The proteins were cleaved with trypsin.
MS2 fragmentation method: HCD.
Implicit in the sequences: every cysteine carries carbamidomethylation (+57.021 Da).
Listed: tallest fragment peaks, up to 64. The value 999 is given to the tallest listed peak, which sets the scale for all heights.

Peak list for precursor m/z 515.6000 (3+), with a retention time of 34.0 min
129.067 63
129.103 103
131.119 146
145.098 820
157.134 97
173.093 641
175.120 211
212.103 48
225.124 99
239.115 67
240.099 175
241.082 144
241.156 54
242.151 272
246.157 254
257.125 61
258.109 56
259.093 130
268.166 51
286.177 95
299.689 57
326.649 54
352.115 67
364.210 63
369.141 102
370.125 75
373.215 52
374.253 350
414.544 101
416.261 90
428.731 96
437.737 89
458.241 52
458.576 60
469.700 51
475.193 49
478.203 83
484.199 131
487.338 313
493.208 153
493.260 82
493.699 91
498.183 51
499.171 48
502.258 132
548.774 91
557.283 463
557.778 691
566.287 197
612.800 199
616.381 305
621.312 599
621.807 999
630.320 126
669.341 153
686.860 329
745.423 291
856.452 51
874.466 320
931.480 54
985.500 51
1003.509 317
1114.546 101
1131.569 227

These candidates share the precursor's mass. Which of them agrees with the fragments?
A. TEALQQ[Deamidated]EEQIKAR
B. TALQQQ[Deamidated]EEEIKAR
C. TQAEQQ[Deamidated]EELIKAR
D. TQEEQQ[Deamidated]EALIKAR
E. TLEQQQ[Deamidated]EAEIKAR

B - TALQQQ[Deamidated]EEEIKAR.

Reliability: 0.90
Peak identities:
y10-NH3++ 621.807
a2 145.098
y9-NH3++ 557.778
b2 173.093
y10-H2O++ 621.312
y9-H2O++ 557.283
y3 374.253
y11++ 686.860
y7 874.466
y8 1003.509
y4 487.338
y5 616.381
y6 745.423
internal LQ 242.151
y2 246.157
y9 1131.569
y1 175.120
y9++ 566.287
internal Q[Deamidated]E-H2O 241.082
y8++ 502.258
internal Q[Deamidated]E 259.093
y10++ 630.320
y9-NH3 1114.546
y7-H2O++ 428.731
b3 286.177
y7++ 437.737
y6-H2O++ 364.210
internal QQ 257.125
y11+++ isotope 458.576
y5-H2O++ 299.689
internal QQ[Deamidated] 258.109
y6++ 373.215
y11+++ 458.241
y8-H2O 985.500
b3-H2O 268.166
y7-H2O 856.452